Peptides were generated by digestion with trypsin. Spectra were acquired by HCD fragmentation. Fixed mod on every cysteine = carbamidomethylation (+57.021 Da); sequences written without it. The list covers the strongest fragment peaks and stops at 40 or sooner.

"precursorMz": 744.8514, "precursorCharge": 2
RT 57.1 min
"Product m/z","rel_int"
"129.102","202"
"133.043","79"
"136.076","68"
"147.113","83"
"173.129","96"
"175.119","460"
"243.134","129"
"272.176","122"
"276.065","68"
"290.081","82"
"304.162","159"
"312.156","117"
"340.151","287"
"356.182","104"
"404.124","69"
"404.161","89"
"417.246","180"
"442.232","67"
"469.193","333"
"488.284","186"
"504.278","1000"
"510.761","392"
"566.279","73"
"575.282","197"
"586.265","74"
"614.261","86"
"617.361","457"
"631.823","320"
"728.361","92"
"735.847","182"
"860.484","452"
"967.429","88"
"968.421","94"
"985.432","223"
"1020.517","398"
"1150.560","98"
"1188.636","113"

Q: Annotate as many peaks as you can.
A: y1 175.12, y2 304.16, y3 417.25, y4 504.28, y5 617.36, y7 860.48, y8 1020.52, y8 2+ 510.76, y9 2+ 575.28, y10 2+ 631.82, b3 340.15, b4 469.19, b8 985.43, y9-H2O 2+ 566.28, a3 312.16, p-H2O 2+ 735.85, LE internal 243.13, CD internal 276.07, EC internal 290.08, CDK internal 404.16, imm C(cam) 133.04

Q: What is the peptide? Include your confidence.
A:
1. [Gln->pyro-Glu]-QDLECDKISLER (99%)

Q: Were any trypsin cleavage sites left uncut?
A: After K7; 1 in total.

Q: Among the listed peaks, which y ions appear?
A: y1, y2, y3, y4, y5, y7, y8, y9 and y10.

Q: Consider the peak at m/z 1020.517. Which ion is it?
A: m/z 1020.517 is identified as y8, representing the last 8 residues (CDKISLER), charge 1+.

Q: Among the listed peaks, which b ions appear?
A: b3, b4 and b8.